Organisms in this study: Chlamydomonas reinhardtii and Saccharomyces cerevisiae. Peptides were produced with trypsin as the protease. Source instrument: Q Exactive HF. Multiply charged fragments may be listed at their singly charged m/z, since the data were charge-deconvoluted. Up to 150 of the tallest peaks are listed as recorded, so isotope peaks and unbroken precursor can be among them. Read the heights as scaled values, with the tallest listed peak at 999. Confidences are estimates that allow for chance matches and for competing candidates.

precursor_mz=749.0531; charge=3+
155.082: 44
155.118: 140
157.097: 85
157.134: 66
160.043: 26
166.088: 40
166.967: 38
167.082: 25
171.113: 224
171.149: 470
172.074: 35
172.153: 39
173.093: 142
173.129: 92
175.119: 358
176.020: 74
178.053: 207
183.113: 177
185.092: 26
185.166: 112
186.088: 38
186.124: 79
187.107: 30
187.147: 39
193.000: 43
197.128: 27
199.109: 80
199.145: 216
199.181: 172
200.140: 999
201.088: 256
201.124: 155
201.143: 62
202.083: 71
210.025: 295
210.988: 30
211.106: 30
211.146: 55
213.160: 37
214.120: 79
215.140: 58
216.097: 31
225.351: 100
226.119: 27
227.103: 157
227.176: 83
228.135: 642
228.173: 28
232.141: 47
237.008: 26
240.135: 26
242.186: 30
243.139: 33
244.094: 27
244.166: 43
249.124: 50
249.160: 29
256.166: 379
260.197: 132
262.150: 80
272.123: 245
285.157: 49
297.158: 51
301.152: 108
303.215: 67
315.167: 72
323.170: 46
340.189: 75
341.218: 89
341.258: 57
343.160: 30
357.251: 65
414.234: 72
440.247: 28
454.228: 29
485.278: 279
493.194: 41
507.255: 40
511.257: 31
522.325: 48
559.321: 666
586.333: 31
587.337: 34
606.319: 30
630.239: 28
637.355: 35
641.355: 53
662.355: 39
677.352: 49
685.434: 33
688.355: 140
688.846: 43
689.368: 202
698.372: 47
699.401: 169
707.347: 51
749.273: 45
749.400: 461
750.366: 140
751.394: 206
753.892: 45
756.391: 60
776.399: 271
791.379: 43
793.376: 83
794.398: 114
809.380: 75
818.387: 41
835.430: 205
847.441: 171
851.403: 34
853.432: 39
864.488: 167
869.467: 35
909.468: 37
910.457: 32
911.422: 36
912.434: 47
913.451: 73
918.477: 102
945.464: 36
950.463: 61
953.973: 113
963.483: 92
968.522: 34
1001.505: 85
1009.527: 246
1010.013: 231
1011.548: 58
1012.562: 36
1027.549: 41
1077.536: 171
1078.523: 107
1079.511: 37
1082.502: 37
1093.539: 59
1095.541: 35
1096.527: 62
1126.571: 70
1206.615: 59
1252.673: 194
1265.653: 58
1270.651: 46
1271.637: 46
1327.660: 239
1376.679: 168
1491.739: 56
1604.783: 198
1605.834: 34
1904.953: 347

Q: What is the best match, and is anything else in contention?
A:
1) NIISNVLDGNKNQFEPSISR	0.90

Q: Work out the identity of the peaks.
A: 175.119 -> y1 | 262.150 -> y2 | 559.321 -> y5 | 688.355 -> y6 | 835.430 -> y7 | 963.483 -> y8 | 1077.536 -> y9 | 1376.679 -> y12 | 688.846 -> y12++ | 1491.739 -> y13 | 1604.783 -> y14 | 909.468 -> y16++ | 1904.953 -> y17 | 1009.527 -> y18++ | 228.135 -> b2 | 341.218 -> b3 | 641.355 -> b6 | 869.467 -> b8 | 945.464 -> y8-H2O | 794.398 -> y14-NH3++ | 211.106 -> b2-NH3 | 1265.653 -> b12-NH3 | 200.140 -> a2 | 297.158 -> internal ISN-H2O | 301.152 -> internal SNV | 315.167 -> internal ISN | 414.234 -> internal ISNV | 201.143 -> a2 isotope